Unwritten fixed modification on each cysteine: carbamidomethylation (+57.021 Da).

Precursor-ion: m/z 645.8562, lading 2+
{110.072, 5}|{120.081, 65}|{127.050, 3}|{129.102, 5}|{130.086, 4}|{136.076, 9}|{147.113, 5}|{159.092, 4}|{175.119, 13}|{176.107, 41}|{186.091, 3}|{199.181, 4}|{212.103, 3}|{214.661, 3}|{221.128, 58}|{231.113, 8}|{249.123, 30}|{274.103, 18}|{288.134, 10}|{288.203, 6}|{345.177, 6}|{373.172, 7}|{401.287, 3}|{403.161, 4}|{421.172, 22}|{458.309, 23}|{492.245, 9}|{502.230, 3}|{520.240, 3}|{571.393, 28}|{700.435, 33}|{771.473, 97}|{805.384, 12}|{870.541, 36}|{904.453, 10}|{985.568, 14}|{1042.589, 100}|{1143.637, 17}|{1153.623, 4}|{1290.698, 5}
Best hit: FTGDVAELGIIR [confident]
Elemental formula: C58H95N15O18
Mass error: -0.1 ppm
Cleavages seen: 11 of 11
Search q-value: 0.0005
Order taken from the database: none
Peak assignments:
175.119 y1 +R
288.203 y2 +I
401.287 y3 +I
458.309 y4 +G
571.393 y5 +L
700.435 y6 +E
771.473 y7 +A
870.541 y8 +V
985.568 y9 +D
1042.589 y10 +G
1143.637 y11 +T
249.123 b2 +FT
421.172 b4 +GD
520.240 b5 +V
231.113 b2-H2O
288.134 b3-H2O
403.161 b4-H2O
502.230 b5-H2O
221.128 a2
492.245 a5
1290.698 precursor
274.103 internal TGD
373.172 internal TGDV
120.081 F immonium

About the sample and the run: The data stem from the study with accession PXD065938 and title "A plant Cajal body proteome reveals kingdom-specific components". Species of origin: Nicotiana benthamiana. Experimental condition: material: leaf; extract: streptavidin-enriched biotinylated proteins; treatment: biotin labelling; method: Q Exactive HF, top7; pooled peak list. Proteolysis was carried out with trypsin. These are deconvoluted peaks, so an ion of higher charge, the precursor included, can appear at its 1+ m/z.